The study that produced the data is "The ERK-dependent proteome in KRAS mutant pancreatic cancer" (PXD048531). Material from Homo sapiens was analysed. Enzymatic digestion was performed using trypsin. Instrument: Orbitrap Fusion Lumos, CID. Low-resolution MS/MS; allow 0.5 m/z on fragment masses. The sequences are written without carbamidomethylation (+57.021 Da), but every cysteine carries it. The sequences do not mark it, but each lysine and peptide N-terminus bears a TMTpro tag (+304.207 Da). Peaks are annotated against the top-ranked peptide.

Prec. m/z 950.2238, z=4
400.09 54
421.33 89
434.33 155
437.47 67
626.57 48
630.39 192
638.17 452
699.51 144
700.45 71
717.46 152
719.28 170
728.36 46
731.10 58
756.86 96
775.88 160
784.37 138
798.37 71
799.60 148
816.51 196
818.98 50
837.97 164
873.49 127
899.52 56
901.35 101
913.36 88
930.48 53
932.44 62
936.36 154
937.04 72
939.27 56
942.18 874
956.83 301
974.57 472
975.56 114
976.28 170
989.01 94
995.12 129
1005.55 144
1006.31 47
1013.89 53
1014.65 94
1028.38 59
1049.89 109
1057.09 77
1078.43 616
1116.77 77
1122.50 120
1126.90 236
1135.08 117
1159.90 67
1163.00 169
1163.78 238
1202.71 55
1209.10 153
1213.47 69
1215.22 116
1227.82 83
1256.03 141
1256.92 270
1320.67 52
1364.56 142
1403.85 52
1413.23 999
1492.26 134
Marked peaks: 421.33 = y3, 434.33 = b1, 630.39 = b3, 699.51 = b4-H2O, 700.45 = b4-H2O isotope, 717.46 = b4, 719.28 = y16³⁺, 731.10 = y9²⁺, 775.88 = y18³⁺, 784.37 = y6, 799.60 = y10²⁺, 816.51 = b5, 818.98 = y19³⁺, 837.97 = y20³⁺, 873.49 = b6, 899.52 = y7, 942.18 = y23³⁺, 956.83 = y13²⁺, 974.57 = b7, 975.56 = b7 isotope, 995.12 = y25³⁺, 1028.38 = y8, 1049.89 = y15²⁺, 1057.09 = y27³⁺, 1078.43 = y16²⁺, 1122.50 = y29³⁺, 1126.90 = b27³⁺, 1163.00 = y18²⁺, 1227.82 = y19²⁺, 1256.03 = y20²⁺, 1320.67 = y21²⁺, 1364.56 = y22²⁺, 1403.85 = y23-H2O²⁺
Top candidate: EPVSVGTPSEGEGLGADGQEHKEDTFDVFR (0.99)
Calculated mass: 3796.8677 Da | Precursor mass error: -0.4 ppm | Intensity explained: 57% | Bonds covered: 20 of 29 | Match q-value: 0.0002 | From protein: SURP and G-patch domain-containing protein 2 (SUGP2, Q8IX01) | Species: Homo sapiens | Observed mass: 3796.866 Da